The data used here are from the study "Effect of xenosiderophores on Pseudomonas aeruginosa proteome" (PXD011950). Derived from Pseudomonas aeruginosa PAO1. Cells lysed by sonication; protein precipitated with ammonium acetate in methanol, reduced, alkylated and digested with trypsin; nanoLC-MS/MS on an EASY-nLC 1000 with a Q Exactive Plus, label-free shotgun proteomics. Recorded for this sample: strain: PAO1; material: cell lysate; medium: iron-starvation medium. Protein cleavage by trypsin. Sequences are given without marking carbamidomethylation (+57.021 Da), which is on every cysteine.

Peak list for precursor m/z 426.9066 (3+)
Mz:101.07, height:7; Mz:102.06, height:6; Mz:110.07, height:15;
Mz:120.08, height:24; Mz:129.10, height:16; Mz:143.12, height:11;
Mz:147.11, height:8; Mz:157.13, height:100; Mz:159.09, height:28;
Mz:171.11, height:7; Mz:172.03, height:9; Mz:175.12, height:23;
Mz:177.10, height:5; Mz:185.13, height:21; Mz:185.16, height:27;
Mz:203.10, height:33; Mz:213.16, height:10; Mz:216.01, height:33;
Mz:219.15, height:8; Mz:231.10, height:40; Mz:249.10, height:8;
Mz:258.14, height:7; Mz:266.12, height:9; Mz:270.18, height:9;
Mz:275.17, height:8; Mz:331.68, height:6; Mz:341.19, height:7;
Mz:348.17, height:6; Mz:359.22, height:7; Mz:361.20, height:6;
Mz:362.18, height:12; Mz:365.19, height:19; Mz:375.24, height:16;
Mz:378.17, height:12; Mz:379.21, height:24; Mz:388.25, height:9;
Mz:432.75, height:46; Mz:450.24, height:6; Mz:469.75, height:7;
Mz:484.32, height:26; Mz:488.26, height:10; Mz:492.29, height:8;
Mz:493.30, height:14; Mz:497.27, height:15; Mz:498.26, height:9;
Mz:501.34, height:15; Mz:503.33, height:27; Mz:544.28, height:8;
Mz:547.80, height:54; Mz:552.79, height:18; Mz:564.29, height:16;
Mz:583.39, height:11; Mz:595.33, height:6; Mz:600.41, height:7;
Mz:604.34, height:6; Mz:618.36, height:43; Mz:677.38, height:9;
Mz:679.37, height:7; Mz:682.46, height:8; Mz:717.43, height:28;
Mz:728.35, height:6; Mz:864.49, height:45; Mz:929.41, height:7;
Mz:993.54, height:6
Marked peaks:
102.06,immonium E
120.08,immonium F
157.13,a2
175.12,y1
185.13,b2
203.10,internal-TE-CO
231.10,internal-TE
359.22,y6^2
375.24,y3
378.17,internal-TEF
432.75,y7^2
488.26,y8-H2O^2
497.27,y8^2
503.33,y4
547.80,y9^2
595.33,y10-H2O^2
604.34,y10^2
618.36,y5
717.43,y6
864.49,y7
993.54,y8
Leading candidate: ALTEFVDKSLR - 0.99
PTMs: none; Mass error: +0.0 ppm; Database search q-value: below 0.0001; Species: Pseudomonas aeruginosa; Measured neutral mass: 1277.698 Da